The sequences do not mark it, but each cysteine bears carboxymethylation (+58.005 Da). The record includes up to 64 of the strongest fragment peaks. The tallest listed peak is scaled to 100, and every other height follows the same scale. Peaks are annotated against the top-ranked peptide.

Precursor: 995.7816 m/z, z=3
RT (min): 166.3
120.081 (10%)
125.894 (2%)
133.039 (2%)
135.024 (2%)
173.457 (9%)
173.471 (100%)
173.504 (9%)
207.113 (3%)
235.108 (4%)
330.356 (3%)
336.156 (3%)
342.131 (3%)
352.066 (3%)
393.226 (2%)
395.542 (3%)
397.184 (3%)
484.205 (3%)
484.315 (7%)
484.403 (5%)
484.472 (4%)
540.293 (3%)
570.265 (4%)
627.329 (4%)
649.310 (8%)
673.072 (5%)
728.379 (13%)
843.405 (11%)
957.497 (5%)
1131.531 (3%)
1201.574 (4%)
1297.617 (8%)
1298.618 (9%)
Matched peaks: y3 at 393.226; y4 at 540.293; y5 at 627.329; y6 at 728.379; y7 at 843.405; y11 at 1297.617; y11^2 at 649.310; b2 at 235.108; b3 at 336.156; a2 at 207.113; internal-PDE at 342.131; F immonium at 120.081; y11 M+1 at 1298.618
Suggested sequence: SFTPASFLEEDTTDFPDELDTSFFAR (fairly confident)
PTMs: none | Formula: C135H189N29O48 | Error: -0.3 ppm | Explained intensity: 32% | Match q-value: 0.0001 | Protein's organism: Homo sapiens | Precursor neutral mass: 2984.323 Da | Order taken from the database: S1-F2, P4-F15, P16-L19, F24-R26

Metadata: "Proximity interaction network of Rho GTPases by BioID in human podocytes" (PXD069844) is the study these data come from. This sample is of Homo sapiens origin. Sample details: material: immortalized podocytes, streptavidin pulldown; treatment: BioID bait Cdc42; genotype: wild type. The protease here was trypsin. Run on Orbitrap Fusion.